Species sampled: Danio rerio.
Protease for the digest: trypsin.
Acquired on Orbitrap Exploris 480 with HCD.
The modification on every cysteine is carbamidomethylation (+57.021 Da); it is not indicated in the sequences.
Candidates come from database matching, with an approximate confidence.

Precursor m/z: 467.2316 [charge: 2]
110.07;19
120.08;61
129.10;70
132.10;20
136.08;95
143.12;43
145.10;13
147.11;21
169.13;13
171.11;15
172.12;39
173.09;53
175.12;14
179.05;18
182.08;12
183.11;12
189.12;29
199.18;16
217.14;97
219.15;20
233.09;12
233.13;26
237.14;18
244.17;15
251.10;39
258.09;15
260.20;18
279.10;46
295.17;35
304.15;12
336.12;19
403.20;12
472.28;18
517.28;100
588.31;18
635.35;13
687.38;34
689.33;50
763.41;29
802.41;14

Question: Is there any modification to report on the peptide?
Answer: No modification to report.

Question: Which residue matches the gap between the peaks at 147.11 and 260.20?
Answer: The separation is 113.09, consistent with leucine or isoleucine (L/I) at residue mass 113.08.

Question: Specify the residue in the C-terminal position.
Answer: K, lysine.

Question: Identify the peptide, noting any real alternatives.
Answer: MIGDPCLK
P(correct): 99%

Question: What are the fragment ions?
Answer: y1-H2O = 129.10, y1 = 147.11, a2 = 217.14, y2 = 260.20, y3-NH3 = 403.20, y4 = 517.28, y6 = 689.33, y7 = 802.41

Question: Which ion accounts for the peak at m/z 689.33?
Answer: The ion y6 gives the peak at m/z 689.33; it corresponds to the last 6 residues (GDPCLK), charge 1+.

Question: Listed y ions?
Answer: y1, y2, y4, y6 and y7.